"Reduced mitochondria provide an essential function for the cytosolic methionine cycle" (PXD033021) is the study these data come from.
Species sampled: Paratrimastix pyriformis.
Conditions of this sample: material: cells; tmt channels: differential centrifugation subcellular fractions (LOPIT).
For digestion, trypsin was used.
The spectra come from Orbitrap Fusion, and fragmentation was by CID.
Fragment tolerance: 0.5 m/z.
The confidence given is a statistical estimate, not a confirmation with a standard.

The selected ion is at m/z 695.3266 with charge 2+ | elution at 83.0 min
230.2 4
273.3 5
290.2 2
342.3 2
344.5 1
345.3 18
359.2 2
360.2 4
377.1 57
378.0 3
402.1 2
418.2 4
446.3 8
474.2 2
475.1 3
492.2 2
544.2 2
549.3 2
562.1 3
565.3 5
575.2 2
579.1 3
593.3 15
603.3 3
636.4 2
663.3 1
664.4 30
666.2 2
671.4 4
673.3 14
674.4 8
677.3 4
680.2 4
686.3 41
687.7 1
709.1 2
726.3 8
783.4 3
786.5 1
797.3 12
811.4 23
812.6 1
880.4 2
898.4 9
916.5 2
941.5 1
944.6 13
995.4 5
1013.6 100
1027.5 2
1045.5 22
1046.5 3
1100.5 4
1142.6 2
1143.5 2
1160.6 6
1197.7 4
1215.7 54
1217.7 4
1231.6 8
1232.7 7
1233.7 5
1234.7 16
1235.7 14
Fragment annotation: y(2) +DR = 290.2 | y(3) +S = 377.1 | y(4) +D = 492.2 | y(5) +S = 579.1 | y(6) +F = 726.3 | y(7) +A = 797.3 | y(8) +F = 944.6 | y(9) +T = 1045.5 | b(1) +[+229.1629]-D = 345.3 | b(2) +T = 446.3 | b(3) +F = 593.3 | b(4) +A = 664.4 | b(5) +F = 811.4 | b(6) +S = 898.4 | b(7) +D = 1013.6 | b(8) +S = 1100.5 | b(9) +D = 1215.7 | y(3)-H2O = 359.2 | y(3)-NH3 = 360.2 | y(4)-NH3 = 475.1 | y(5)-NH3 = 562.1 | y(9)-H2O = 1027.5 | b(6)-H2O = 880.4 | b(7)-H2O = 995.4 | a(2) = 418.2 | a(3) = 565.3 | a(4) = 636.4 | parent-H2O 2+ = 686.3 | y(3) iso1 = 378.0 | b(5) iso1 = 812.6 | y(9) iso1 = 1046.5
Hits:
1. [+229.1629]-DTFAFSDSDR | very strong, 99%
Formula: C57[13C]4H89N14[15N]O22
Monoisotopic mass: 1388.6411 Da
Precursor error: -1.8 ppm
Share of listed intensity explained: 77%
Bond coverage: 9 of 9
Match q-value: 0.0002
Source protein: BRCT domain-containing protein (PAPYR_918, A0ABQ8UT53)
Protein's organism: Paratrimastix pyriformis
Stretches of unproven order: none